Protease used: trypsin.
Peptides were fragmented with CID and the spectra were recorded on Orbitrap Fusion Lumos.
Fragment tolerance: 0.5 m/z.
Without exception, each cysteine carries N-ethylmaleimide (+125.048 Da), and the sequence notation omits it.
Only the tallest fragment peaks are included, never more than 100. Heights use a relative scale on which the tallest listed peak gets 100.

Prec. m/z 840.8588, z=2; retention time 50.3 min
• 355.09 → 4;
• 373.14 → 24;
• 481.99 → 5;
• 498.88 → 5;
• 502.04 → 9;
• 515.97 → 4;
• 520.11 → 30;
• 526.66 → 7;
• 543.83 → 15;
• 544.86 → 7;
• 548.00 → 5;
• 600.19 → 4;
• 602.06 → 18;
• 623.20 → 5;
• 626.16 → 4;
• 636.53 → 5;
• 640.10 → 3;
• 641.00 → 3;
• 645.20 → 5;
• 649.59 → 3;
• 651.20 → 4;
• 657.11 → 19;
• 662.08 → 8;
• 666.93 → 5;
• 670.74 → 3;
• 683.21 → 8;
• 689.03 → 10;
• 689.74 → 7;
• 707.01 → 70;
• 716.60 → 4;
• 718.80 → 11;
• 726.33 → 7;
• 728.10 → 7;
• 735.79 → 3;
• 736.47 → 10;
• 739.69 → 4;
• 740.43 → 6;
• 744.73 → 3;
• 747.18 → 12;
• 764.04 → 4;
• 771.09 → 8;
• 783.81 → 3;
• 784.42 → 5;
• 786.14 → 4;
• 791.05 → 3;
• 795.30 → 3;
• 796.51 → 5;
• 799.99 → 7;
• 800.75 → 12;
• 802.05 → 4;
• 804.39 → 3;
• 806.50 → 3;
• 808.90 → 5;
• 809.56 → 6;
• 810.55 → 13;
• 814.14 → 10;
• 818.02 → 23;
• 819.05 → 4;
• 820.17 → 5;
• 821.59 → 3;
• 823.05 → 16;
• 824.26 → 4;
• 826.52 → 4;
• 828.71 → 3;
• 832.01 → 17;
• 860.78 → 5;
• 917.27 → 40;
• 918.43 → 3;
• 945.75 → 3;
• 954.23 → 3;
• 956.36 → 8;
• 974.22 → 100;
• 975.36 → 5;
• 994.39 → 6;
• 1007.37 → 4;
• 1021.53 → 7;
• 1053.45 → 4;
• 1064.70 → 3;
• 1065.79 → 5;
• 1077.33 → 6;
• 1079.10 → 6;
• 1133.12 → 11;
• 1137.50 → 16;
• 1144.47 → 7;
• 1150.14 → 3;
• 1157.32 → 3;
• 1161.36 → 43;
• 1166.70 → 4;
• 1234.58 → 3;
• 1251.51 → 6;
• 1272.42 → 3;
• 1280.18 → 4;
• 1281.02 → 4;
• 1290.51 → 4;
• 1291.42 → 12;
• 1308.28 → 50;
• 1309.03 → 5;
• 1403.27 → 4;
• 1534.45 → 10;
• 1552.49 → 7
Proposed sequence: CSNNYGPYHFPEK
Reliability: 99%
Theoretical neutral mass: 1679.7038 Da; Error: -0.5 ppm; Matched intensity: 56%; Bonds covered: 10 of 12; Precursor neutral mass: 1679.703 Da
What each peak is: 974.22 y8, 707.01 b5, 1308.28 b10, 1161.36 b9, 917.27 y7, 520.11 y4, 373.14 y3, 657.11 y5, 832.01 parent-H2O²⁺, 1137.50 y9, 543.83 b4, 1291.42 b10-NH3, 747.18 b6-NH3, 689.03 b5-H2O, 1534.45 b12, 502.04 y4-H2O, 683.21 y11²⁺, 956.36 y8-H2O, 544.86 b4 isotope, 1251.51 y10, 975.36 y8 isotope, 820.17 y6, 764.04 b6, 355.09 y3-H2O, 515.97 a4, 918.43 y7 isotope, 640.10 y5-NH3